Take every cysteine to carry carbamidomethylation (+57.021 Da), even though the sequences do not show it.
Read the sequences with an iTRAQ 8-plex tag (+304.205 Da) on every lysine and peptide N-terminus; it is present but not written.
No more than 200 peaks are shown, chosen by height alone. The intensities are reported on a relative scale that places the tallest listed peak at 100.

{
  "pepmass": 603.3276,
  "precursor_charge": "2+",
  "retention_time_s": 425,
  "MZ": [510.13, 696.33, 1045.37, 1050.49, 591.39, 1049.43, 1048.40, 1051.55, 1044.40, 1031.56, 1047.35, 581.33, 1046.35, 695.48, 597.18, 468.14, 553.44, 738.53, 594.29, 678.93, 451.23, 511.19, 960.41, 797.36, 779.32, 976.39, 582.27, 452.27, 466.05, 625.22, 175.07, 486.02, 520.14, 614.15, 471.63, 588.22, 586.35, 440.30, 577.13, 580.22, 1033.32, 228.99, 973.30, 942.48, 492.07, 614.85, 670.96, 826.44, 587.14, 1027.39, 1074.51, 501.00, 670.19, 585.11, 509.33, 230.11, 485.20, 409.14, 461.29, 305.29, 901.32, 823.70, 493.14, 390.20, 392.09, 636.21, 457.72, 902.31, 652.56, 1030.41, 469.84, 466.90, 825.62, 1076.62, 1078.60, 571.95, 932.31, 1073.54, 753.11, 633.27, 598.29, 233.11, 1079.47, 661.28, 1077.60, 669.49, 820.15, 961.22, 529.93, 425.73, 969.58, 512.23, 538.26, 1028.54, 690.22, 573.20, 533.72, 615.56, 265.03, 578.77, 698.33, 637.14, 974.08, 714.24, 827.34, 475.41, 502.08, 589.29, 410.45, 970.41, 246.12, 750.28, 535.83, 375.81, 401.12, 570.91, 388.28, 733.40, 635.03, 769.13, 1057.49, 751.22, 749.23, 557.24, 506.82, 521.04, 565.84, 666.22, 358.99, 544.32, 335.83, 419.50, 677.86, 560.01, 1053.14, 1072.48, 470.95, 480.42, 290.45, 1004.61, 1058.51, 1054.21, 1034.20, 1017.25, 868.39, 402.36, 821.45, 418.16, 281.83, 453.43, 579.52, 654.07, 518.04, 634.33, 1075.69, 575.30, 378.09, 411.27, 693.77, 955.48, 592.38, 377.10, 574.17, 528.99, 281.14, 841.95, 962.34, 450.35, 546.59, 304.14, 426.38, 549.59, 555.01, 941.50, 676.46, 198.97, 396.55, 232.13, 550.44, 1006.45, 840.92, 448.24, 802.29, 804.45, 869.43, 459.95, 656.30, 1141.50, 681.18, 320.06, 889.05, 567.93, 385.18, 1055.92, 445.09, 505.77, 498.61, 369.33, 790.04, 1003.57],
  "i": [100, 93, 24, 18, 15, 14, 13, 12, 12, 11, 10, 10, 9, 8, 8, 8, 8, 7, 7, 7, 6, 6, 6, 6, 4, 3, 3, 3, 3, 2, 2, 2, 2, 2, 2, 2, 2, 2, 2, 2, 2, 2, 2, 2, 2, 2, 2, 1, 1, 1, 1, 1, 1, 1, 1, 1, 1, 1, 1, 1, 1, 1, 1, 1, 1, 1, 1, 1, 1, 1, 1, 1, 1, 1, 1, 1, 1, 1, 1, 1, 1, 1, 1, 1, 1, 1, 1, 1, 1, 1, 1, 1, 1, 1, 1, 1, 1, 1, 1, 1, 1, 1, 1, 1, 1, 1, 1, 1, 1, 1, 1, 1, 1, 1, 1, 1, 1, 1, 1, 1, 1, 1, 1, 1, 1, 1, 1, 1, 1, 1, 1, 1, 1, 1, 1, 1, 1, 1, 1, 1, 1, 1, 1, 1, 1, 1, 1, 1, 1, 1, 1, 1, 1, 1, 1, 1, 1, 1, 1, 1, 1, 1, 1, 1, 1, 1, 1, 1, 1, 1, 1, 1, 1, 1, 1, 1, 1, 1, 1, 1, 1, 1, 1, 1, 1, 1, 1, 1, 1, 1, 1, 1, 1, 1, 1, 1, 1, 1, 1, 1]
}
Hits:
1) YIDTYAR - 99%
Modified residues: only the fixed ones | Monoisotopic mass: 1204.6395 Da | Bond coverage: 6 of 6 | Source protein: Arginine--tRNA ligase, cytoplasmic (YDR341C, Q05506) | Location: 277-283 | Precursor neutral mass: 1204.641 Da
Annotation: 175.07 [y(1)], 468.14 [b(1)], 510.13 [y(4)], 511.19 [y(4) iso1], 553.44 [a(2)], 581.33 [b(2)], 582.27 [b(2) iso1], 594.29 [p-H2O 2+], 625.22 [y(5)], 696.33 [b(3)], 779.32 [b(4)-H2O], 797.36 [b(4)], 960.41 [b(5)], 961.22 [b(5) iso1], 1031.56 [b(6)]

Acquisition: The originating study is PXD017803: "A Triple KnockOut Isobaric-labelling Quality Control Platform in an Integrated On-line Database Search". The material is from Saccharomyces cerevisiae. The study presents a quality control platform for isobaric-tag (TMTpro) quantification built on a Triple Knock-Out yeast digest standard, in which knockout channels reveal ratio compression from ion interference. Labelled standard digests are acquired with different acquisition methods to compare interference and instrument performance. Proteolysis was carried out with trypsin. Fragmentation technique: CID. Fragment tolerance: 0.5 m/z.